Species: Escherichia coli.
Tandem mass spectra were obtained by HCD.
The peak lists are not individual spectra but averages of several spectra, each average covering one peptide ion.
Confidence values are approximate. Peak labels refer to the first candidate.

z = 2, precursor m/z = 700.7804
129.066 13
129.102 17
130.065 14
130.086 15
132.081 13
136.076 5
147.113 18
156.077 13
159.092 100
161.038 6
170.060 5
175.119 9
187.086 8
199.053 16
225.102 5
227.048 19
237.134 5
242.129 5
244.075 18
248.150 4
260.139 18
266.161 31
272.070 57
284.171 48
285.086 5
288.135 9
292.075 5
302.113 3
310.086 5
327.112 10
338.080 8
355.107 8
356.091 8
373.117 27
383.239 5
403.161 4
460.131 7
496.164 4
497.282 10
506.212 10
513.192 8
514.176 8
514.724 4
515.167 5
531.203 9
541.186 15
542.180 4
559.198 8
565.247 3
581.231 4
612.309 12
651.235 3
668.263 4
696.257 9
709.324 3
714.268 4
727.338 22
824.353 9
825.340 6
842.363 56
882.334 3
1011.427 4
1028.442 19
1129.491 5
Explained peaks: y1 +K 147.113, y2 +H 284.171, y3 +V 383.239, y4 +N 497.282, y5 +D 612.309, y6 +D 727.338, y7 +D 842.363, y8 +W 1028.442, y8^2+ 514.724, y9 +T 1129.491, y9^2+ 565.247, b2 +C[+39.9949]Q 272.070, b3 +T 373.117, b4 +W 559.198, y1-H2O 129.102, y1-NH3 130.086, y2-H2O 266.161, y6-H2O 709.324, y7-H2O 824.353, y7-NH3 825.340, y8-NH3^2+ 506.212, b3-H2O 355.107, b3-NH3 356.091, b4-H2O 541.186, a2 244.075, a4 531.203, int(VH) 237.134, int(TW-CO) 260.139, int(TW) 288.135, int(WD) 302.113, int(TWD) 403.161, int(DDDN) 460.131, immonium W 159.092
Top hit: C[+39.9949]QTWDDDNVHK [near certain, 99%]
Monoisotopic mass: 1399.5463 Da | Backbone bonds with an ion: 9 of 10 | Stretches of unproven order: C1-Q2